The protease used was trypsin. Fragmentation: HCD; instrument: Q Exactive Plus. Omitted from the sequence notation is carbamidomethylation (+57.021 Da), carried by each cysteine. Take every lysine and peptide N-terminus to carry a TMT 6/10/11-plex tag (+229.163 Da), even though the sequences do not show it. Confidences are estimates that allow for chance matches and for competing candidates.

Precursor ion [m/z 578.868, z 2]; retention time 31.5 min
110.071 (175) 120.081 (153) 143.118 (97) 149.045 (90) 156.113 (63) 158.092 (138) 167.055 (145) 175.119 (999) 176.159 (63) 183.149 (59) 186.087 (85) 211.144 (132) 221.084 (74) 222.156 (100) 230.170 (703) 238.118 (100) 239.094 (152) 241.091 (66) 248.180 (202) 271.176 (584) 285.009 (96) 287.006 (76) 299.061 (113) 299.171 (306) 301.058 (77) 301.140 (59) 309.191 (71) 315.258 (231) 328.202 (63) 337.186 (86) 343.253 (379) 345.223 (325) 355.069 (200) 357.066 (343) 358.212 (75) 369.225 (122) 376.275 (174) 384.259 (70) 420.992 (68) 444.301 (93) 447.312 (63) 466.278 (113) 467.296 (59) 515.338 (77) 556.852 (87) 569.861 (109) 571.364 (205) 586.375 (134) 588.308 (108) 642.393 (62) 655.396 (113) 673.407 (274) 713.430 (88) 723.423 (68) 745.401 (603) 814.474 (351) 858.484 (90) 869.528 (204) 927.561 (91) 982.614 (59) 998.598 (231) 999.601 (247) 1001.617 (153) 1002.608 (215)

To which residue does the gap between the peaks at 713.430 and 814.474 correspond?
The distance between the peaks is 101.044, which fits the residue mass of threonine (T), 101.048.

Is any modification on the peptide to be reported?
No, there is none to report.

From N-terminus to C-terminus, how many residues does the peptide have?
9 amino acid residues.

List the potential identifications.
LTAASPVLR [99%]

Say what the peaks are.
158.092: y1-NH3
175.119: y1
230.170: whole tag
271.176: y2-NH3
315.258: a1
343.253: b1
444.301: b2
467.296: y4-NH3
515.338: b3
569.861: precursor-H2O++
586.375: b4
642.393: y6
655.396: b5-H2O
673.407: b5
713.430: y7
814.474: y8
869.528: b7
982.614: b8

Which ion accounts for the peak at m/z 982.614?
mz=982.614; ion=b8; description=the first 8 residues (LTAASPVL), charge 1+

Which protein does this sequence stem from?
Aldehyde ferredoxin oxidoreductase (E8L03_11255, A0ABX6NFT8), residues 226 to 234; the same sequence is also encoded elsewhere (other genes: 1).

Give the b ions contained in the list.
b1, b2, b3, b4, b5, b7 and b8.

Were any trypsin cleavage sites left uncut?
There are none.